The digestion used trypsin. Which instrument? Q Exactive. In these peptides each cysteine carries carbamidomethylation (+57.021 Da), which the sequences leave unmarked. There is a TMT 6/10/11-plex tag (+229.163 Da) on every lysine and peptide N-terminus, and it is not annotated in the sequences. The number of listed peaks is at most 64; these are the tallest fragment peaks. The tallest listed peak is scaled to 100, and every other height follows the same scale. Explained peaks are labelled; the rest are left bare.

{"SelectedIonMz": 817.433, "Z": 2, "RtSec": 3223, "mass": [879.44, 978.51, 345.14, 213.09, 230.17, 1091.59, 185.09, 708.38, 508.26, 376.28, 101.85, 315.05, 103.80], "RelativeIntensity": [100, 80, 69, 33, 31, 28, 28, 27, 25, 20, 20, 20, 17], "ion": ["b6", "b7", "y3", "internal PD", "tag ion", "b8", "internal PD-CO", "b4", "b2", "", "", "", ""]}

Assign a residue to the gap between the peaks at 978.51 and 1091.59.
The spacing of 113.08 matches leucine or isoleucine (L/I), whose residue mass is 113.08.

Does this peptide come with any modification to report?
The answer is no.

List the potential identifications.
#1 YDVTGNVLVVPDN	99%

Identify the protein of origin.
Pentraxin family member (crp2, A0A8M2BA52), residues 211 to 223 (not unique: other genes encoding it, 1).